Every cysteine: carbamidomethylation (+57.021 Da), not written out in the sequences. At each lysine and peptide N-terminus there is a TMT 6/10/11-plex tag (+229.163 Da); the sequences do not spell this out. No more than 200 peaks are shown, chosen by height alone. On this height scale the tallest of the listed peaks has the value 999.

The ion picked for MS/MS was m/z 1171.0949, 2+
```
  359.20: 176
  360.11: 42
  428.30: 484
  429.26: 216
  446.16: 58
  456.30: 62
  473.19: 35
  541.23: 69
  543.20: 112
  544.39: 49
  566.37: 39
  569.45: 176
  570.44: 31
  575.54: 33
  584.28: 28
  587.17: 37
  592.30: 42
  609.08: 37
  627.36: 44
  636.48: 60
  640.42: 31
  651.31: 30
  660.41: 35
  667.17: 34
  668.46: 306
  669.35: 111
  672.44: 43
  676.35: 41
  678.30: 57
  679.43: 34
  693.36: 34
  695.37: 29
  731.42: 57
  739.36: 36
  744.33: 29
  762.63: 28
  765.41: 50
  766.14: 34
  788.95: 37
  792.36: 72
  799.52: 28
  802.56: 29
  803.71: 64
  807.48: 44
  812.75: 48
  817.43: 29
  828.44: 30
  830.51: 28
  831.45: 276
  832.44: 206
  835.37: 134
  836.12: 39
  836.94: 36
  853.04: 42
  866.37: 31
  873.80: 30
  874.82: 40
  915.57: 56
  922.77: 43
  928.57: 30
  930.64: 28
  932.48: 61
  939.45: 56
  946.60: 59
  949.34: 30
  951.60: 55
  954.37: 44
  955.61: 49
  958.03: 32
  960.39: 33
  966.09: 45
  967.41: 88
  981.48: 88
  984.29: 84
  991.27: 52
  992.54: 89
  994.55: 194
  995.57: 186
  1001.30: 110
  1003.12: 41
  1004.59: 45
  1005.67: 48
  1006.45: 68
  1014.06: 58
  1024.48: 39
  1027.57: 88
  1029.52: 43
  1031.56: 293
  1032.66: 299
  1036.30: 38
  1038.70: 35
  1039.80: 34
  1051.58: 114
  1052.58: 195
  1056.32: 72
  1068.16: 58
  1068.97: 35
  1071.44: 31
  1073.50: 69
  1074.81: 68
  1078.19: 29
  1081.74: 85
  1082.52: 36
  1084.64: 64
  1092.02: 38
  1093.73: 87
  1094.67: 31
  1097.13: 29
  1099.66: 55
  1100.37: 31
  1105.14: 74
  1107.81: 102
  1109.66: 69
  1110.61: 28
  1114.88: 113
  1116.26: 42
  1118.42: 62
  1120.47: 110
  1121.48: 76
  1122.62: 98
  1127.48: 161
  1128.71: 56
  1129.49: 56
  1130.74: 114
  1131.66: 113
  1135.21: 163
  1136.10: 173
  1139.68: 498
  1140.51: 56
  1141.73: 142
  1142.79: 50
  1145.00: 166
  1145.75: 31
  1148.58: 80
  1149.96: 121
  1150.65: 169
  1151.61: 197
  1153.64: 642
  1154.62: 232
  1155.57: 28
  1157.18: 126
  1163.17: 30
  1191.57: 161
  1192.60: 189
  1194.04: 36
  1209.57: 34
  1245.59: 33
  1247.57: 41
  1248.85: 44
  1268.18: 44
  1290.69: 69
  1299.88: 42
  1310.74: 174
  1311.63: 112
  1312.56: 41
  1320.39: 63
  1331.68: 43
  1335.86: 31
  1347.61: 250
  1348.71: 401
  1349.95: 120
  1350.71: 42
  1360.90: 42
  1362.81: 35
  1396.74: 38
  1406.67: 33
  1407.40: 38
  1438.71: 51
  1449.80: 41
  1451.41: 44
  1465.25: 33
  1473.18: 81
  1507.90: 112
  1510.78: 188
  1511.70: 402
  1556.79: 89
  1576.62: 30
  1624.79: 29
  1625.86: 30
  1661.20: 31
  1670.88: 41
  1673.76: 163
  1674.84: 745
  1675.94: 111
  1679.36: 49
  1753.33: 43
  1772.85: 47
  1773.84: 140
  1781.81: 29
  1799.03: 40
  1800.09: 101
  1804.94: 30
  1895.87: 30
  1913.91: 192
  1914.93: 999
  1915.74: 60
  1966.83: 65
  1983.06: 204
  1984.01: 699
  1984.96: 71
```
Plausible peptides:
#1 EPLVYYGVCPVYEDGPVR, probability 99%
Chemical formula: C105[13C]4H162N23[15N]O31S
Monoisotopic mass: 2340.1663 Da
Mass error: +3.8 ppm
Share of listed intensity explained: 24%
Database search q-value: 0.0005
Protein match: Ankyrin repeat and LEM domain-containing protein 2 (Ankle2, Q6P1H6)
Protein positions: 202-219
Precursor neutral mass: 2340.175 Da
Assigned peaks: 359.20 (b1) | 360.11 (b1 13C) | 428.30 (y4 or a2) | 456.30 (b2) | 543.20 (y5) | 544.39 (y5 13C) | 569.45 (b3) | 570.44 (b3 13C) | 640.42 (a4) | 668.46 (b4) | 669.35 (b4 13C) | 672.44 (y6) | 817.43 (y7-H2O) | 831.45 (b5) | 835.37 (y7) | 994.55 (b6) | 1031.56 (y9) | 1051.58 (b7) | 1122.62 (a8) | 1150.65 (b8) | 1191.57 (y10) | 1290.69 (y11) | 1310.74 (b9) | 1311.63 (b9 13C) | 1347.61 (y12) | 1510.78 (y13) | 1673.76 (y14) | 1772.85 (y15) | 1895.87 (b14-H2O) | 1913.91 (b14) | 1983.06 (y17)

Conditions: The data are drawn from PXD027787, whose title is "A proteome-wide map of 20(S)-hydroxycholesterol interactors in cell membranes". Taxon: Mus musculus. The peptides come from proteins digested with trypsin. The peptide ions were fragmented by CID. Low-resolution MS/MS; allow 0.5 m/z on fragment masses.